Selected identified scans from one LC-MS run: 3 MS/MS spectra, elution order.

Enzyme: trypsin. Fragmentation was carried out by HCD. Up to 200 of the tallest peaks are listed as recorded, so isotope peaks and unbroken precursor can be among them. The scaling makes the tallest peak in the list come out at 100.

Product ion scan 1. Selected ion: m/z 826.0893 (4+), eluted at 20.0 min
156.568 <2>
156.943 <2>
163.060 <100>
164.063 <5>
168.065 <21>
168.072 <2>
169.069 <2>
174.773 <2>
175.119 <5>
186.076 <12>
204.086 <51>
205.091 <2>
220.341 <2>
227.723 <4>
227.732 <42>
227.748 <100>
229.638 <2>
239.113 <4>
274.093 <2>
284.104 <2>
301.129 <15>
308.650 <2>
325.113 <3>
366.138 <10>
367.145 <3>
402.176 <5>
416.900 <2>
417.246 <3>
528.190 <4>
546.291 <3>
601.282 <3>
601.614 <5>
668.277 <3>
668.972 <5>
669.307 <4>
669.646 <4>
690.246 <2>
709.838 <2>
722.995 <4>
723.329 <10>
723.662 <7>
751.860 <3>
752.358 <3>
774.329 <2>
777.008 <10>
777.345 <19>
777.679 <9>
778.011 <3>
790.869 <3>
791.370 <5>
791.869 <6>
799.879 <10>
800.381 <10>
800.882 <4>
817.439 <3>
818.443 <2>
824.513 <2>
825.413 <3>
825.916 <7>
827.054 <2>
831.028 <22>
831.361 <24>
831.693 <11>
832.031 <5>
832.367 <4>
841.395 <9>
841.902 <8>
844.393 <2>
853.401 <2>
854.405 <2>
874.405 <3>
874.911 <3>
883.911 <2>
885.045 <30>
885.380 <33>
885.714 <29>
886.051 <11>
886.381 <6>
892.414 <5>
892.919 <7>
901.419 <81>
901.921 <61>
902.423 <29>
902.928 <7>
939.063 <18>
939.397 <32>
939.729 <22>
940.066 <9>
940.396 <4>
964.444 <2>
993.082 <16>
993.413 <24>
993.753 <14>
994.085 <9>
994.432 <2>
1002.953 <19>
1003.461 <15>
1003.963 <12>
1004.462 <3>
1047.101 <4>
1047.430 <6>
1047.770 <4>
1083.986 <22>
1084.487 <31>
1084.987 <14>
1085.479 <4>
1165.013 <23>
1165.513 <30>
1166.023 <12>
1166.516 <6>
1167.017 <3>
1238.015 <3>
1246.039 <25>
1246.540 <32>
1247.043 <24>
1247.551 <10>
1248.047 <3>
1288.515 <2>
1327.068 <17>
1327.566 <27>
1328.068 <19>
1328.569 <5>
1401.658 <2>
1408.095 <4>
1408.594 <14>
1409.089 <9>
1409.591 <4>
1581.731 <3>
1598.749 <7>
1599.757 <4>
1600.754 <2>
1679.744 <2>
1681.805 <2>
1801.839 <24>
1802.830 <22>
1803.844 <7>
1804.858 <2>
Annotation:
m/z 168.07: oxonium HexNAc-2H2O
m/z 169.07: oxonium HexNAc-2H2O iso1
m/z 175.12: y1
m/z 186.08: oxonium HexNAc-H2O
m/z 204.09: oxonium HexNAc
m/z 205.09: oxonium HexNAc iso1
m/z 239.11: HT internal
m/z 301.13: b2
m/z 366.14: oxonium HexHexNAc
m/z 367.15: oxonium HexHexNAc iso1
m/z 402.18: b3
m/z 417.25: y3
m/z 528.19: oxonium Hex2HexNAc
m/z 546.29: y4
m/z 601.28: Y1+++
m/z 601.61: Y1+++ iso1
m/z 668.28: b5
m/z 668.97: Y2+++
m/z 669.31: Y2+++ iso1
m/z 669.65: Y2+++ iso2
m/z 709.84: y12-NH3++
m/z 723.00: Y3+++
m/z 777.01: Y4+++
m/z 777.35: Y4+++ iso1
m/z 777.68: Y4+++ iso2
m/z 778.01: Y4+++ iso3
m/z 799.88: Y0++
m/z 800.38: Y0++ iso1
m/z 800.88: Y0++ iso2
m/z 817.44: y7
m/z 818.44: y7 iso1
m/z 831.03: Y5+++
m/z 831.36: Y5+++ iso1
m/z 831.69: Y5+++ iso2
m/z 832.03: Y5+++ iso3
m/z 901.42: Y1++
m/z 901.92: Y1++ iso1
m/z 902.42: Y1++ iso2
m/z 902.93: Y1++ iso3
m/z 1002.95: Y2++
m/z 1003.46: Y2++ iso1
m/z 1003.96: Y2++ iso2
m/z 1004.46: Y2++ iso3
m/z 1083.99: Y3++
m/z 1084.49: Y3++ iso1
m/z 1084.99: Y3++ iso2
m/z 1085.48: Y3++ iso3
m/z 1165.01: Y4++
m/z 1165.51: Y4++ iso1
m/z 1166.02: Y4++ iso2
m/z 1166.52: Y4++ iso3
m/z 1246.04: Y5++
m/z 1246.54: Y5++ iso1
m/z 1247.04: Y5++ iso2
m/z 1247.55: Y5++ iso3
m/z 1598.75: Y0
m/z 1599.76: Y0 iso1
m/z 1600.75: Y0 iso2
m/z 1801.84: Y1
m/z 1802.83: Y1 iso1
m/z 1803.84: Y1 iso2
m/z 1804.86: Y1 iso3
Top candidate: YHTHEN(+1702.58)GTLEIER
Confidence: 90%
Other candidates: none found
PTMs: an N-glycan of composition HexNAc2Hex8 on N6; Calculated mass: 3300.3298 Da

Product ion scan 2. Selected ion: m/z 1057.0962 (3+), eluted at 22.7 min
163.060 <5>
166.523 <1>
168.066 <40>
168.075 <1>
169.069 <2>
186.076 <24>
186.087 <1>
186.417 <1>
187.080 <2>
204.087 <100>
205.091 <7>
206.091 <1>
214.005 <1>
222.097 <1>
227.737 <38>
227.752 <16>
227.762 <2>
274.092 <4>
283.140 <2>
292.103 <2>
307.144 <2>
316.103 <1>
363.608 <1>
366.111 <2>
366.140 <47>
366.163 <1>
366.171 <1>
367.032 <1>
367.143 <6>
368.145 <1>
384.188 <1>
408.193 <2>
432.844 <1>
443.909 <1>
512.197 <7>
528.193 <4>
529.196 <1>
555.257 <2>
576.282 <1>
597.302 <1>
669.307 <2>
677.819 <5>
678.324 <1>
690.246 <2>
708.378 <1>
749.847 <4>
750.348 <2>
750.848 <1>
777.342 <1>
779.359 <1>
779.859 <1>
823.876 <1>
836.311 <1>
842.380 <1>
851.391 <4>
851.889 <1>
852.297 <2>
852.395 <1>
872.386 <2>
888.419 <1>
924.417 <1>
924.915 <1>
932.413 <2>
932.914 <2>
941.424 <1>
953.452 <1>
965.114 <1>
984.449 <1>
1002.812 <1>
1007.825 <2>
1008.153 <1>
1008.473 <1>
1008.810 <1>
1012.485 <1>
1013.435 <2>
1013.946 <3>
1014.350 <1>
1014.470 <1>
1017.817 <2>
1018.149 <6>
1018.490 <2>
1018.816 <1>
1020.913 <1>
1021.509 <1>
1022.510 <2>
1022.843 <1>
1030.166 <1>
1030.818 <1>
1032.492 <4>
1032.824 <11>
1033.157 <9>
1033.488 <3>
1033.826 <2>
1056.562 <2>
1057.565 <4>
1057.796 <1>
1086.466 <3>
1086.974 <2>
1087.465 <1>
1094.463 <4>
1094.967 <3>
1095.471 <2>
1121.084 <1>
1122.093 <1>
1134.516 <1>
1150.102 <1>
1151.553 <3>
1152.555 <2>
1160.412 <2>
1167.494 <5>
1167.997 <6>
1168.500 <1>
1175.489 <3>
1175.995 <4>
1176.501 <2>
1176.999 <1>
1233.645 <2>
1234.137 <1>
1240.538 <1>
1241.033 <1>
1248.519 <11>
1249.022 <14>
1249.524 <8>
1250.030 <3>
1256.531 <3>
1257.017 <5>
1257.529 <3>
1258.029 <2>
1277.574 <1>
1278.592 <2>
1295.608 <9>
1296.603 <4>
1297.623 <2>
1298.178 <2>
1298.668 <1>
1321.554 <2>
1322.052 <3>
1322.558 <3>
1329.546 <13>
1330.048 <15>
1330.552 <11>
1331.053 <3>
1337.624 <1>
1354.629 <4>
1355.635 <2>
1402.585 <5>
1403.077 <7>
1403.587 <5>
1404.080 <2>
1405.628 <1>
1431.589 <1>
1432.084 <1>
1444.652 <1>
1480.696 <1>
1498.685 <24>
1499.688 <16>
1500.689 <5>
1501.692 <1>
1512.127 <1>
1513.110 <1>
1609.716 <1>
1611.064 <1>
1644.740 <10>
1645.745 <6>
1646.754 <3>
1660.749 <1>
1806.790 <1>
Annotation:
m/z 168.07: oxonium HexNAc-2H2O
m/z 169.07: oxonium HexNAc-2H2O iso1
m/z 186.08: oxonium HexNAc-H2O
m/z 186.09: GQ internal
m/z 187.08: oxonium HexNAc-H2O iso1
m/z 204.09: oxonium HexNAc
m/z 205.09: oxonium HexNAc iso1
m/z 206.09: oxonium HexNAc iso2
m/z 283.14: PGQ internal
m/z 307.14: y2
m/z 366.14: oxonium HexHexNAc
m/z 384.19: PGQT internal
m/z 408.19: y3
m/z 512.20: oxonium HexHexNAcFuc
m/z 528.19: oxonium Hex2HexNAc
m/z 529.20: oxonium Hex2HexNAc iso1
m/z 555.26: y4
m/z 597.30: PGQTVN internal
m/z 669.31: y5
m/z 749.85: Y1++
m/z 750.35: Y1++ iso1
m/z 750.85: Y1++ iso2
m/z 924.42: Y2+Fuc++
m/z 924.92: Y2+Fuc++ iso1
m/z 932.41: Y3++
m/z 932.91: Y3++ iso1
m/z 1013.44: Y4++
m/z 1094.46: Y5++
m/z 1094.97: Y5++ iso1
m/z 1095.47: Y5++ iso2
m/z 1151.55: y10
m/z 1152.56: y10 iso1
m/z 1295.61: Y0
m/z 1296.60: Y0 iso1
m/z 1498.69: Y1
m/z 1499.69: Y1 iso1
m/z 1500.69: Y1 iso2
m/z 1501.69: Y1 iso3
m/z 1644.74: Y1+Fuc
m/z 1645.75: Y1+Fuc iso1
m/z 1646.75: Y1+Fuc iso2
Top candidate: GSPGQTVNFTC(+57.02)K with an N-glycan of about 1874 Da, composition not settled
Confidence: 90%
Other candidates: none found

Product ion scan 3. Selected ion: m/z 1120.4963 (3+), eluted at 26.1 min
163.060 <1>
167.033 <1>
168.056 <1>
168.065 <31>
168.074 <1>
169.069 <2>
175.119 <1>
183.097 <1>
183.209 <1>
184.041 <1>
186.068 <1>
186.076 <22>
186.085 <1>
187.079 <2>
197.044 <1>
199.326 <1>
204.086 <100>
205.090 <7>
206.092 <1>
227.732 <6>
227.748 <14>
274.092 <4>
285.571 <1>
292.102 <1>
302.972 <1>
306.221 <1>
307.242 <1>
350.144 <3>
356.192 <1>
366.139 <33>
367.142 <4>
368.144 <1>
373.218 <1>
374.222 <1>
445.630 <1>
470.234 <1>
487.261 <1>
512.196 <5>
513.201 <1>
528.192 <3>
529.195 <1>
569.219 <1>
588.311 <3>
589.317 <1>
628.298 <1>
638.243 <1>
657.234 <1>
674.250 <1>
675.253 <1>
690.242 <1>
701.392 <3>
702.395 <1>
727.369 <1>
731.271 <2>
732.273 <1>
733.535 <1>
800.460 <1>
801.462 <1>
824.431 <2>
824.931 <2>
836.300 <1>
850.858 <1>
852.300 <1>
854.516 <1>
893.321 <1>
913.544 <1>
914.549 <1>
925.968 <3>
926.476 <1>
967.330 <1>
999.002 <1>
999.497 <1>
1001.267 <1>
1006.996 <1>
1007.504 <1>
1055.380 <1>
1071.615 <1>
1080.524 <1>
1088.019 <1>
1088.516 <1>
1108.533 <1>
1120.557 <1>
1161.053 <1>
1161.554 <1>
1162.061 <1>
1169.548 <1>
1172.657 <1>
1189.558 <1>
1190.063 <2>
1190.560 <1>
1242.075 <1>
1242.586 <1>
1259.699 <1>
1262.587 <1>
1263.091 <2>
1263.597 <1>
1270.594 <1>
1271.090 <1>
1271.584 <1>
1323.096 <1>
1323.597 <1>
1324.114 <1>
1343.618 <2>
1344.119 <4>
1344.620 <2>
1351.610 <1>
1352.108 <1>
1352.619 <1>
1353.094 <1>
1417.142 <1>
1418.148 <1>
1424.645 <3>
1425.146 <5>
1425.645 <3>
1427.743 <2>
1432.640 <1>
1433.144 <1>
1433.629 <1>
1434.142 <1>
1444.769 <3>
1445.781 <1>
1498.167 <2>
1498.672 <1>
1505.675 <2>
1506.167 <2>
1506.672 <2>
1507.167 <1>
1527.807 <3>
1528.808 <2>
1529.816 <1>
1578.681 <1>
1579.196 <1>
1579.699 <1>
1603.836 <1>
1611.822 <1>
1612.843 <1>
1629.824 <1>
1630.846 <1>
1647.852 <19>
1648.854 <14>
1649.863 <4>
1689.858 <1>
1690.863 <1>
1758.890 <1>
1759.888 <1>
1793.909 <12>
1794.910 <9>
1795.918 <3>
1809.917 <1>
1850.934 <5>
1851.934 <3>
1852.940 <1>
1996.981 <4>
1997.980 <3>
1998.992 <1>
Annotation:
m/z 168.07: oxonium HexNAc-2H2O
m/z 169.07: oxonium HexNAc-2H2O iso1
m/z 175.12: y1
m/z 186.08: oxonium HexNAc-H2O
m/z 187.08: oxonium HexNAc-H2O iso1
m/z 204.09: oxonium HexNAc
m/z 205.09: oxonium HexNAc iso1
m/z 206.09: oxonium HexNAc iso2
m/z 366.14: oxonium HexHexNAc
m/z 367.14: oxonium HexHexNAc iso1
m/z 368.14: oxonium HexHexNAc iso2
m/z 373.22: y3
m/z 374.22: y3 iso1
m/z 487.26: y4
m/z 512.20: oxonium HexHexNAcFuc
m/z 513.20: oxonium HexHexNAcFuc iso1
m/z 528.19: oxonium Hex2HexNAc
m/z 529.20: oxonium Hex2HexNAc iso1
m/z 588.31: y5
m/z 589.32: y5 iso1
m/z 701.39: y6
m/z 702.40: y6 iso1
m/z 800.46: y7
m/z 801.46: y7 iso1
m/z 824.43: Y1++
m/z 824.93: Y1++ iso1
m/z 925.97: Y2++
m/z 926.48: Y2++ iso1
m/z 999.00: Y2+Fuc++
m/z 999.50: Y2+Fuc++ iso1
m/z 1444.77: Y0
m/z 1445.78: Y0 iso1
m/z 1647.85: Y1
m/z 1648.85: Y1 iso1
m/z 1649.86: Y1 iso2
m/z 1793.91: Y1+Fuc
m/z 1794.91: Y1+Fuc iso1
m/z 1795.92: Y1+Fuc iso2
m/z 1850.93: Y2
m/z 1851.93: Y2 iso1
m/z 1852.94: Y2 iso2
m/z 1996.98: Y2+Fuc
m/z 1997.98: Y2+Fuc iso1
m/z 1998.99: Y2+Fuc iso2
Top candidate: ANSTGTLVITNPTR, glycosylated (about 1915 Da of glycan, composition uncertain)
Confidence: 90%
Other candidates: none found